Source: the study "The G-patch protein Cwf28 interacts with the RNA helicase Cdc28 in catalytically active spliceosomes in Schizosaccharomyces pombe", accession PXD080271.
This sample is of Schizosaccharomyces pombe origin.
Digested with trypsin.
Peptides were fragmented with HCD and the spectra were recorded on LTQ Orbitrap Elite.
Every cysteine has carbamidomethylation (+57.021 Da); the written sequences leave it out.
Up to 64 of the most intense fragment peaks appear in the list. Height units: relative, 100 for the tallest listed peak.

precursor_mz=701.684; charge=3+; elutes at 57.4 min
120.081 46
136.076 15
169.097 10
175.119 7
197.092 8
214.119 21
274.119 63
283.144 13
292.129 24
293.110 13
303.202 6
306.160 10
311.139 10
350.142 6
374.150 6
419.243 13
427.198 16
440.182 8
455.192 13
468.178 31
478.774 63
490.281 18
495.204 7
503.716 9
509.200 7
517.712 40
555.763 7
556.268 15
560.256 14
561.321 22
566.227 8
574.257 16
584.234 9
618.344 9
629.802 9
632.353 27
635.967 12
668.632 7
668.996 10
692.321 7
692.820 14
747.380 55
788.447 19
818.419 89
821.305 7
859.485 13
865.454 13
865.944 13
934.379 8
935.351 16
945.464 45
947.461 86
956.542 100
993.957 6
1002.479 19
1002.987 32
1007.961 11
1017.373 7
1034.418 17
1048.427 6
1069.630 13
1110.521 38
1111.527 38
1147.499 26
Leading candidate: VNCCYTHVLPAGLSDIVGK [99%]
PTMs: only the fixed ones; Theoretical neutral mass: 2102.0289 Da; Explained intensity: 40%; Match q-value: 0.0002; Protein: Casein kinase II subunit beta-2 (ckb2, O94281); Protein's organism: Schizosaccharomyces pombe; Precursor neutral mass: 2102.030 Da; Order not fixed by the main ion series: C4-H7, G12-L13, S14-I16, V17-K19
Fragment annotation: {"y3": 303.20, "y6": 618.34, "y8": 788.45, "y9": 859.49, "y10": 956.54, "y10++": 478.77, "y11": 1069.63, "y16++": 865.45, "y17++": 945.46, "y18++": 1002.48, "b2": 214.12, "b3": 374.15, "b7": 935.35, "b7++": 468.18, "b8": 1034.42, "b8++": 517.71, "b9": 1147.50, "b9++": 574.26, "b2-NH3": 197.09, "b8-NH3++": 509.20, "Y immonium": 136.08, "y18++ 13C": 1002.99}